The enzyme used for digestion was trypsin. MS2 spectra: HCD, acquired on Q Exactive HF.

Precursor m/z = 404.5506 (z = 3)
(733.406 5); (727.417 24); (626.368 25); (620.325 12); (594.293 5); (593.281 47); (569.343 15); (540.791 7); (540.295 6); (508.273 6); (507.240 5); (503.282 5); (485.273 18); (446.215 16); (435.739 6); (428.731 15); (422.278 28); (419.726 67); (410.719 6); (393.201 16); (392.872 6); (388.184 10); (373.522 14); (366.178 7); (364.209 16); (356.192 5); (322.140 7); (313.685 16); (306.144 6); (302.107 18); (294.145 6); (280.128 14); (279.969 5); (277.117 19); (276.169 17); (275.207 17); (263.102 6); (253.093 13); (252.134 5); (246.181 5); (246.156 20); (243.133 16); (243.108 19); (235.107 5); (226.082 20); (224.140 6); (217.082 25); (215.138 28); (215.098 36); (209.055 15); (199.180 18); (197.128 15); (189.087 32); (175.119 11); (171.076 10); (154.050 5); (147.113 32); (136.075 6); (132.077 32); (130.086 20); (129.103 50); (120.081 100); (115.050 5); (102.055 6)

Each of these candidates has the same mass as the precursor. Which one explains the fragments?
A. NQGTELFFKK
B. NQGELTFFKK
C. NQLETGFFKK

C, peptide NQLETGFFKK. Matches among the b and y ions: 6 for A, 6 for B and 12 for C.

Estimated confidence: confident, 99%
Annotation:
147.113 → y1 +K
275.207 → y2 +K
422.278 → y3 +F
569.343 → y4 +F
626.368 → y5 +G
313.685 → y5^2+
727.417 → y6 +T
364.209 → y6^2+
428.731 → y7^2+ +E
485.273 → y8^2+ +L
243.108 → b2 +NQ
356.192 → b3 +L
129.103 → y1-18
130.086 → y1-17
419.726 → y7-18^2+
540.295 → y9-18^2+
540.791 → y9-17^2+
226.082 → b2-17
215.138 → LE-28 internal
243.133 → LE internal
276.169 → FK internal
306.144 → TGF internal
102.055 → E immonium
120.081 → F immonium